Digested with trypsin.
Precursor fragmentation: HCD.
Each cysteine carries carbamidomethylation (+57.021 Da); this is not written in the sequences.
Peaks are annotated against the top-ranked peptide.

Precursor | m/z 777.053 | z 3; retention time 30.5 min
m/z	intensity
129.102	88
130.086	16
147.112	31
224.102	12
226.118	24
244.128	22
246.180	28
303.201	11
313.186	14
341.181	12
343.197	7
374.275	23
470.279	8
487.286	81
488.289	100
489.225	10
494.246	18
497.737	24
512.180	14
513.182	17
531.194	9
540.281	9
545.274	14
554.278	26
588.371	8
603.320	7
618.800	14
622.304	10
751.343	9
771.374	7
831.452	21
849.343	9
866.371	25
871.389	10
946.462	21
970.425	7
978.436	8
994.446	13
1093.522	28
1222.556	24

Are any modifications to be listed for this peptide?
None.

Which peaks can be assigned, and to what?
* 147.112 = y1
* 246.180 = y2
* 374.275 = y3
* 588.371 = y5
* 831.452 = y7
* 494.246 = b4
* 622.304 = b5
* 751.343 = b6
* 866.371 = b7
* 497.737 = b8^2+
* 554.278 = b9^2+
* 618.800 = b10^2+
* 871.389 = b14^2+
* 978.436 = b16^2+
* 129.102 = y1-H2O
* 130.086 = y1-NH3
* 226.118 = b2-NH3
* 849.343 = b7-NH3
* 489.225 = b8-NH3^2+
* 545.274 = b9-H2O^2+
* 771.374 = parent-NH3^3+
* 343.197 = int VDK

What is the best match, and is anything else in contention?
KNNHQEDKIEFDNEVDKVK
Assignment confidence: 99%
Not ruled out: none

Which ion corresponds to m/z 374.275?
You are looking at y3 at m/z 374.275, which corresponds to the last 3 residues (KVK), charge 1+.

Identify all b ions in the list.
b4, b5, b6, b7, b8, b9, b10, b14 and b16.

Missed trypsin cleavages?
3 altogether: after K1, K8 and K17.

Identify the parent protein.
Receptor-type tyrosine-protein phosphatase C (PTPRC, P08575), residues 1238 to 1256.